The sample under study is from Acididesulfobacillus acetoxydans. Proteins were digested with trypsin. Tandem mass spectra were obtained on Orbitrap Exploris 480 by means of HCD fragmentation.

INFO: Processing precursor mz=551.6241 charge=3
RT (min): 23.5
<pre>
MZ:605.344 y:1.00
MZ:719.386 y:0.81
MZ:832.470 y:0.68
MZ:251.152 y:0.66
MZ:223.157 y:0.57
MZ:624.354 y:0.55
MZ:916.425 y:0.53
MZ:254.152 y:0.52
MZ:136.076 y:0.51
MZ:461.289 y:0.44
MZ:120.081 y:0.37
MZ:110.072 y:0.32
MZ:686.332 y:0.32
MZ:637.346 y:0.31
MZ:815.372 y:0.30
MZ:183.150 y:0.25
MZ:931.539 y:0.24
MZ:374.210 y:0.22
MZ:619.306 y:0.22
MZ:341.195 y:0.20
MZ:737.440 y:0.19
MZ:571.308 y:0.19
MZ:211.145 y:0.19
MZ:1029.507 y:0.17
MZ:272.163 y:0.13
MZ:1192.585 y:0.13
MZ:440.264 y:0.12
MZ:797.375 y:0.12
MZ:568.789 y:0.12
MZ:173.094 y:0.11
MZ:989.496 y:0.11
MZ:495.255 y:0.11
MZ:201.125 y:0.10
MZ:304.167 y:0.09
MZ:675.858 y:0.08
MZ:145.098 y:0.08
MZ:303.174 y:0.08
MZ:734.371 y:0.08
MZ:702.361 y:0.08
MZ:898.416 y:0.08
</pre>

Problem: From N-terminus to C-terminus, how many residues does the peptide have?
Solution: Residues: 14.

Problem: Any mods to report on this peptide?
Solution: No, nothing to report.

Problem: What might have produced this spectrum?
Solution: HIPIYLTEDMVGHK - secure

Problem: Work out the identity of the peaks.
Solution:
341.195  y3
440.264  y4
571.308  y5
686.332  y6
815.372  y7
916.425  y8
1029.507  y9
251.152  b2
461.289  b4
624.354  b5
737.440  b6
898.416  y8-H2O
223.157  a2
183.150  int(IP-CO)
211.145  int(IP)
374.210  int(PIY)
110.072  immonium H
136.076  immonium Y

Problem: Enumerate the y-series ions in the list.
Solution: y3, y4, y5, y6, y7, y8 and y9.